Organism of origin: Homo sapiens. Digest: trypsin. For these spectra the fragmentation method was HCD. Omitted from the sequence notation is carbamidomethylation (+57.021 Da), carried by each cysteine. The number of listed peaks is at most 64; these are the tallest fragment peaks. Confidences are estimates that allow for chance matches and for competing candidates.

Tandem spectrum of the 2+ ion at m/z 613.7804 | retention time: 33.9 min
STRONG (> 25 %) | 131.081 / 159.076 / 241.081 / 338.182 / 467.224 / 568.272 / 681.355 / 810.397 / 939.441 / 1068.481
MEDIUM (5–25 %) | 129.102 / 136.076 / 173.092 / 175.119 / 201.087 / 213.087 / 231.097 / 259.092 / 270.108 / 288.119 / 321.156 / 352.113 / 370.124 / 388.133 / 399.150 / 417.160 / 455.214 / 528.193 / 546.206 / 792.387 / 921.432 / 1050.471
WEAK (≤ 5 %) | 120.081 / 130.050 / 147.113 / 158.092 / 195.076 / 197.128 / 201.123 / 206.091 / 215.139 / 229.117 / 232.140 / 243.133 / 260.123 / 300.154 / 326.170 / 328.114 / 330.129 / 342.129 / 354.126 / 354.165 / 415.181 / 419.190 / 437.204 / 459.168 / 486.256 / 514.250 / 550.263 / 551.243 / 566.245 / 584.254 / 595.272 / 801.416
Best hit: SAQ(deam)EEITEYR
Estimated confidence: 99%
Molecular formula: C51H79N13O22 | Calculated mass: 1225.5463 Da | Matched intensity: 91% | Bond coverage: 8 of 9 | Protein's organism: Homo sapiens | Observed mass: 1225.546 Da | Order not shown by the fragments: S1-A2
Peaks accounted for: 131.08 is a2+ | 136.08 is immonium Y | 158.09 is y1-NH3+ | 159.08 is b2+ | 173.09 is int(AQ(deam)-CO) | 175.12 is y1+ | 197.13 is int(IT-H2O) | 201.09 is int(AQ(deam)) | 213.09 is int(TE-H2O) | 215.14 is int(IT) | 231.10 is int(TE) | 241.08 is int(Q(deam)E-H2O) | 243.13 is int(EI) | 259.09 is int(Q(deam)E) | 260.12 is a3+ | 270.11 is b3-H2O+ | 288.12 is b3+ | 321.16 is y2-NH3+ | 330.13 is int(AQ(deam)E) | 338.18 is y2+ | 370.12 is int(Q(deam)EE-H2O) | 388.13 is int(Q(deam)EE) | 399.15 is b4-H2O+ | 417.16 is b4+ | 459.17 is int(AQ(deam)EE) | 467.22 is y3+ | 528.19 is b5-H2O+ | 546.21 is b5+ | 550.26 is y4-H2O+ | 551.24 is y4-NH3+ | 568.27 is y4+ | 681.36 is y5+ | 792.39 is y6-H2O+ | 810.40 is y6+ | 921.43 is y7-H2O+ | 939.44 is y7+ | 1050.47 is y8-H2O+ | 1068.48 is y8+